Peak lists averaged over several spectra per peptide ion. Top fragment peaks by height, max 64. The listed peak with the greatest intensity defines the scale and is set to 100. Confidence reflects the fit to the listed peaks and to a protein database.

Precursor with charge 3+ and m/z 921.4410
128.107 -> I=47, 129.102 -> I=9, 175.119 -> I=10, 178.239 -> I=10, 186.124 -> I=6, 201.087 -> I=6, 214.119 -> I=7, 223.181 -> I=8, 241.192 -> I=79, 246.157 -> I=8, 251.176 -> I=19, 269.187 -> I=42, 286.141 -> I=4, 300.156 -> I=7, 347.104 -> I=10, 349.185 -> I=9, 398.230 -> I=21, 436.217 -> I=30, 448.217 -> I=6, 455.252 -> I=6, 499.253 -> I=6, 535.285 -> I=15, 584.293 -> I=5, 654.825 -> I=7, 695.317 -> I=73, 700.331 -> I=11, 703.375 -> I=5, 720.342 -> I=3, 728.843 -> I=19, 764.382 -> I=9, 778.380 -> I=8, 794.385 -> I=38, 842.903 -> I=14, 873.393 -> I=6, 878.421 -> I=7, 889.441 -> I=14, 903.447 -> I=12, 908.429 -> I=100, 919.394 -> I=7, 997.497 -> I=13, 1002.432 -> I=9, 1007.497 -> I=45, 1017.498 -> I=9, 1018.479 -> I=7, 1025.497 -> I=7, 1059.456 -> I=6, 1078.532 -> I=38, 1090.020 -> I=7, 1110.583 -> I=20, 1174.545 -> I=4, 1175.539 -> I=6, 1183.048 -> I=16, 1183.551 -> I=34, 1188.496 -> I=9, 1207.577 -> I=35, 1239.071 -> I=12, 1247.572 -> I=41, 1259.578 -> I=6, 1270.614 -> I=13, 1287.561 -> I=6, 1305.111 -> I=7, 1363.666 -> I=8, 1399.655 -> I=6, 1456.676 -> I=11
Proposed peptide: [+42.0106]-LLEGEEQRLC[+57.0215]EGVEAVNVC[+57.0215]VSSSR
Certainty: firm
Other contenders: n/a
Mods: acetylation on the N-terminus, carbamidomethylation on C10 and carbamidomethylation on C19 | Molecular formula: C112H188N34O43S2 | Protein: Keratin, type II cuticular Hb3 (KRT83, P78385) | Position in protein: 414-437 | Protein's organism: Homo sapiens
Ions assigned:
ion	m/z
y1	175.12
y3	349.19
y4	436.22
y5	535.29
y6	695.32
y7	794.39
y8	908.43
y9	1007.50
y10	1078.53
y11	1207.58
y13	1363.67
y18^2+	1025.50
y19^2+	1090.02
y21^2+	1183.05
y22^2+	1247.57
b2	269.19
b3	398.23
b4	455.25
b5	584.29
b8	997.50
b8^2+	499.25
b9	1110.58
b10	1270.61
b11	1399.66
b11^2+	700.33
b12	1456.68
b12^2+	728.84
b13^2+	778.38
b14^2+	842.90
b15^2+	878.42
y21-NH3^2+	1174.55
b2-H2O	251.18
a1	128.11
a2	241.19
internal VN-CO	186.12
internal EA	201.09
internal VN	214.12
internal EGV	286.14
internal LEG	300.16
internal C[+57.0215]EG	347.10
y21^2+ isotope	1183.55

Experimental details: The sample was obtained from Homo sapiens. Precursor fragmentation: HCD.